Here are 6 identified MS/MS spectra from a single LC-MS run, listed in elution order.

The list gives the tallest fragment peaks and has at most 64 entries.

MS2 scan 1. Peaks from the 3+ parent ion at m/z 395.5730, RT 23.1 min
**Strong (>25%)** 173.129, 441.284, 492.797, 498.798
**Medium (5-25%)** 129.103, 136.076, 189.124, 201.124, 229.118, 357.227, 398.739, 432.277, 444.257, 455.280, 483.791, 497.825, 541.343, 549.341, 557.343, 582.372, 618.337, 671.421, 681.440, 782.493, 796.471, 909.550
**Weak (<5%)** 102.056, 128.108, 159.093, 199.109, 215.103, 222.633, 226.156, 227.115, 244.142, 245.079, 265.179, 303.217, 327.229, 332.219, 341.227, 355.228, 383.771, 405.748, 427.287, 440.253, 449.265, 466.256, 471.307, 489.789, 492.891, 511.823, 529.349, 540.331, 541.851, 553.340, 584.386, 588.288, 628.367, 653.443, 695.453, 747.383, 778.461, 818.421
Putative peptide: SLSRLPKVDLG
Confidence: almost certain
PTMs: none
Theoretical neutral mass: 1183.6925 Da
Precursor mass error: +4.0 ppm
Intensity explained: 63%
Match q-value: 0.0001
Annotation: a2 (173.129), y9^2+ (492.797), b8^2+ (441.284), b9^2+ (498.798), b2 (201.124), b8-18^2+ (432.277), y9-18^2+ (483.791), b5 (557.343), y10^2+ (549.341), b4 (444.257), b7 (782.493), y2 (189.124), internal LSR (357.227), internal DL (229.118), internal PKVDL (553.340), y6 (628.367), b9-18^2+ (489.789), internal PKVD (440.253), internal PK (226.156), internal SR (244.142), a5 (529.349), internal VD (215.103), b4^2+ (222.633), y10-18^2+ (540.331)

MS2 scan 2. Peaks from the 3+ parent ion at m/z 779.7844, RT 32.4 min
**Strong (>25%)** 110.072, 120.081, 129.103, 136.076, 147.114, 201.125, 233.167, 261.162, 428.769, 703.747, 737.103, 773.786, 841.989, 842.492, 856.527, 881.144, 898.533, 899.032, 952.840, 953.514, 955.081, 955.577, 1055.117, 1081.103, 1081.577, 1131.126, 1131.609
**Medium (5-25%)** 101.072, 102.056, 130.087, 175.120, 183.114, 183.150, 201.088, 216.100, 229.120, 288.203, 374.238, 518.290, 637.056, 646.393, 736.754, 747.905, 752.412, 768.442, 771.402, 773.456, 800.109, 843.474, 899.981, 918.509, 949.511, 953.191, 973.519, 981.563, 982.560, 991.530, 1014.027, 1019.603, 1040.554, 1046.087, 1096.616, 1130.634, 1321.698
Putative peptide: EVAELLHEKERLQKFLGGIK
Confidence: highly likely
PTMs: none
Theoretical neutral mass: 2336.3216 Da
Precursor mass error: +4.2 ppm
Intensity explained: 51%
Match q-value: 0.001
Annotation: precursor-18^3+ (773.786), imm. F (120.081), y1-18 (129.103), a2 (201.125), y18^2+ (1055.117), y14^2+ iso1 (842.492), y14^2+ (841.989), y16^2+ iso1 (955.577), y15^2+ iso1 (899.032), imm. H (110.072), y15^2+ (898.533), y1 (147.114), y16^2+ (955.081), y18^3+ (703.747), b2 (229.120), a1 (102.056), y13^2+ (773.456), y17^2+ (1019.603), b14-18^2+ (843.474), b16^2+ (982.560), y1-17 (130.087), imm. Q (101.072), y4 (374.238)

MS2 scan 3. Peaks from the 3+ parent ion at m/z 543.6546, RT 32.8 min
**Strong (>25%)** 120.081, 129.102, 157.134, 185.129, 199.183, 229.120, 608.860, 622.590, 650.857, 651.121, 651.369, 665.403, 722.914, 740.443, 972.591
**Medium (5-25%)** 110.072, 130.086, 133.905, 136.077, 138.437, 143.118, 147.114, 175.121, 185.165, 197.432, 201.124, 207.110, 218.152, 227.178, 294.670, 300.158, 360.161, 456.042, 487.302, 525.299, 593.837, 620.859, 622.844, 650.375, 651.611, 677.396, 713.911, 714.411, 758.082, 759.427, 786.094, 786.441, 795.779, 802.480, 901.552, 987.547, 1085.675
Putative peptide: ALDLMLAVLREKEK
Confidence: almost certain
PTMs: none
Theoretical neutral mass: 1627.9331 Da
Precursor mass error: +5.4 ppm
Intensity explained: 53%
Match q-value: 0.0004
Annotation: a2 (157.134), y12^2+ (722.914), y1-18 (129.102), y11^2+ (665.403), b2 (185.129), internal LD (229.120), y8 (972.591), y10^2+ (608.860), y1 (147.114), internal LD-28 (201.124), b3 (300.158), b12^2+ (677.396), internal DLM (360.161), y1-17 (130.086), y7 (901.552), y12-17^2+ (714.411), y6 (802.480), y9 (1085.675), y12-18^2+ (713.911)

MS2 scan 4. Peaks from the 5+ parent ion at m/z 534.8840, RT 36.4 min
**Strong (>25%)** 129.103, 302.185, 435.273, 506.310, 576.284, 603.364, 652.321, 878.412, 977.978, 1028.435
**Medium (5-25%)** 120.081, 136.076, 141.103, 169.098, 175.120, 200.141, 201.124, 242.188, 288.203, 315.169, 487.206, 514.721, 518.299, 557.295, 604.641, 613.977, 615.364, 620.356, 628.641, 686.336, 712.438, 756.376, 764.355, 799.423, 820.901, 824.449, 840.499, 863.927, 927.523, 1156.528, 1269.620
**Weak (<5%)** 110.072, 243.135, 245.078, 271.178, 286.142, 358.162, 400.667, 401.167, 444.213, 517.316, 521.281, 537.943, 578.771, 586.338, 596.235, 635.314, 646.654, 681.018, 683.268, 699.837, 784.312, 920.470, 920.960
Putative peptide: AKDELEIKPFTSHDDLDIPAFLR
Confidence: almost certain
PTMs: none
Theoretical neutral mass: 2669.3701 Da
Precursor mass error: +5.1 ppm
Intensity explained: 68%
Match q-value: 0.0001
Annotation: b17^3+ (652.321), y5 (603.364), y5^2+ (302.185), y4 (506.310), y3 (435.273), b17^2+ (977.978), b15^3+ (576.284), b7 (799.423), imm. F (120.081), internal PA-28 (141.103), b6 (686.336), y1 (175.120), b2 (200.141), y2 (288.203), internal DELE (487.206), internal PA (169.098), b15^2+ (863.927), b8 (927.523), b16^3+ (613.977), internal IK (242.188), b3 (315.169), b5 (557.295), y5-17 (586.338), y2-17 (271.178), internal DEL (358.162), internal DE (245.078), internal EL (243.135), b16^2+ (920.470), b14^3+ (537.943), b4 (444.213), imm. H (110.072)

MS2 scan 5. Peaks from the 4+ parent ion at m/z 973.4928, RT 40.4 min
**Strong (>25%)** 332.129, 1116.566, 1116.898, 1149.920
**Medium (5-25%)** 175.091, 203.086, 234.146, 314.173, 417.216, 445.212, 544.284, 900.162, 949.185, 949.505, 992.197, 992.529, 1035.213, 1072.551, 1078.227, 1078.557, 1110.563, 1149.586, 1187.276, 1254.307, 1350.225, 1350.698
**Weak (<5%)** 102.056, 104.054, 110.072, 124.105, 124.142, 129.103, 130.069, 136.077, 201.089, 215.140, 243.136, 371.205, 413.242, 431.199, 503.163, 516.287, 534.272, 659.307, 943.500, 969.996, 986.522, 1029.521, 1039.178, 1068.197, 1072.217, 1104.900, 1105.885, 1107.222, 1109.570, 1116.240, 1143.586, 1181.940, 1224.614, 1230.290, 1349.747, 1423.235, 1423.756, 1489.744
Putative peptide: MAELVDEEEFPGLLERNLENKNQLFREIYHSK
Confidence: highly likely
PTMs: none
Theoretical neutral mass: 3889.9309 Da
Precursor mass error: +2.9 ppm
Intensity explained: 81%
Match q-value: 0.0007
Annotation: y27^3+ iso1 (1116.898), y28^3+ iso1 (1149.920), y27^3+ (1116.566), b3 (332.129), y28^3+ (1149.586), y26^3+ iso1 (1078.557), b4 (445.212), b2 (203.086), y24^3+ iso1 (992.529), a2 (175.091), y25^3+ (1035.213), y23^3+ (949.185), y22^3+ (900.162), y26^3+ (1078.227), y29^3+ (1187.276), internal AEL (314.173), y24^3+ (992.197), a4 (417.216), b5 (544.284), y2 (234.146), y3 (371.205), imm. M (104.054), a5 (516.287), internal EL (243.136), y30^3+ (1230.290), internal AE (201.089), y1-18 (129.103), internal EL-28 (215.140), y22^2+ (1349.747), imm. E (102.056), imm. Y (136.077), internal DEEE (503.163), b26^3+ (1039.178), imm. H (110.072), y23^2+ (1423.235), y4 (534.272), b6 (659.307), internal AELV (413.242)

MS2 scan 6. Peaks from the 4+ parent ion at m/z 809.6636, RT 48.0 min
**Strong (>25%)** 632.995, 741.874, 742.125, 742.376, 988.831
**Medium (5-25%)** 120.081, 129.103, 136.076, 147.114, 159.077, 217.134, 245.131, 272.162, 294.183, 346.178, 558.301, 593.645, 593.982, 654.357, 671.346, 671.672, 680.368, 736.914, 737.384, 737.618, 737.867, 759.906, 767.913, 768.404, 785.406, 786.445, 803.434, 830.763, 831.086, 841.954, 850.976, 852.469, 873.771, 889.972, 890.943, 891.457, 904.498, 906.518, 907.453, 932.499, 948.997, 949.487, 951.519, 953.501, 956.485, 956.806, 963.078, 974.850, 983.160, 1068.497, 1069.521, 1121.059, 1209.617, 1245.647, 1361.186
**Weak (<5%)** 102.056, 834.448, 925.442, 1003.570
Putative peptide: TGIPFTEHLIDDYRLAYDTFRTSTQFK
Confidence: highly likely
PTMs: none
Theoretical neutral mass: 3234.5986 Da
Precursor mass error: +8.2 ppm
Intensity explained: 59%
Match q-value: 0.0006
Annotation: y24^4+ iso1 (742.125), y24^4+ iso2 (742.376), y24^4+ (741.874), y24^3+ (988.831), y15^3+ (632.995), y22^3+ (907.453), y15^2+ (948.997), y9^2+ (558.301), y1-18 (129.103), imm. F (120.081), imm. Y (136.076), b2 (159.077), y20^3+ (830.763), y21^3+ (873.771), y23^3+ (956.485), b3 (272.162), y1 (147.114), y20^2+ (1245.647), y16^3+ (671.346), y2 (294.183), internal PFT (346.178), imm. E (102.056)

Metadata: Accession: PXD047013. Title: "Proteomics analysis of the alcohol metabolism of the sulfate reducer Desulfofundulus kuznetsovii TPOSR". Material from Desulfofundulus sp. TPOSR was analysed. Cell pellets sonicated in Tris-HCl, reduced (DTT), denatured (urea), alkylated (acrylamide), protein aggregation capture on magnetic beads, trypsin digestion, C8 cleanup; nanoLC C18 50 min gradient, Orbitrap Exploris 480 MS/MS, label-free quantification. Experimental condition: strain: TPOSR (DSM 110707); genome: GCF_011393055.1; material: cells; treatment: lactate (20 mM) as electron donor; time: mid-exponential phase. Digest: trypsin. Instrument and fragmentation method: Orbitrap Exploris 480, HCD.